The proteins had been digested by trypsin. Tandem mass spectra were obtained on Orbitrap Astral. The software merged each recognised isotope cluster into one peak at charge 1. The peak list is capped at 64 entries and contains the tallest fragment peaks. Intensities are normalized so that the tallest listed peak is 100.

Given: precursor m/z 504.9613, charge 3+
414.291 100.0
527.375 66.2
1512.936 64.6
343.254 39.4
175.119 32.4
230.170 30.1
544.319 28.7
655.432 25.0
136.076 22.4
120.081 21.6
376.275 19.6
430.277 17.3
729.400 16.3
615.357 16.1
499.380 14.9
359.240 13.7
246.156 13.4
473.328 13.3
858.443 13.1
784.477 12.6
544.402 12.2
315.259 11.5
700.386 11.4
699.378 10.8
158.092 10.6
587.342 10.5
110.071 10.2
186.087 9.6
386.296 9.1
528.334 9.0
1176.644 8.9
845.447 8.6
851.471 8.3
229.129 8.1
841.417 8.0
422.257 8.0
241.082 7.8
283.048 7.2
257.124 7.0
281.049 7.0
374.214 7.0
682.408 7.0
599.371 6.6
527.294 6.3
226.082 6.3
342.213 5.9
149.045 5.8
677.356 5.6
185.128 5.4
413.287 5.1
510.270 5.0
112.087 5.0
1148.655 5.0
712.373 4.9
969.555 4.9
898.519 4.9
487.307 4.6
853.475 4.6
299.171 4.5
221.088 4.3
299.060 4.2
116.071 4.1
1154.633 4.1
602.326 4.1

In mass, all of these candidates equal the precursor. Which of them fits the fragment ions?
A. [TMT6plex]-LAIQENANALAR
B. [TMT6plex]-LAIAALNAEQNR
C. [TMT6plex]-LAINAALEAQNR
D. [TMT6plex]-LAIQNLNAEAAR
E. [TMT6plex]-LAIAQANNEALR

Option: A; peptide: [TMT6plex]-LAIQENANALAR. Count the b and y ions that match: 16 for A, 4 for B, 4 for C, 7 for D and 7 for E.

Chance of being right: 0.99
Fragment annotation: y1+ = 175.119, y2+ = 246.156, y3+ = 359.240, y4+ = 430.277, y5+ = 544.319, y6+ = 615.357, y7+ = 729.400, y8+ = 858.443, b1+ = 343.254, b2+ = 414.291, b3+ = 527.375, b4+ = 655.432, b5+ = 784.477, b6+ = 898.519, b7+ = 969.555, b9+ = 1154.633, y1-NH3+ = 158.092, y2-NH3+ = 229.129, y3-NH3+ = 342.213, y5-NH3+ = 527.294, y7-NH3+ = 712.373, y8-NH3+ = 841.417, a1+ = 315.259, a2+ = 386.296, a3+ = 499.380, int. AI = 185.128, int. NA = 186.087, int. ANA = 257.124, int. NAL = 299.171, immonium R-NH3 = 112.087, tag ion = 230.170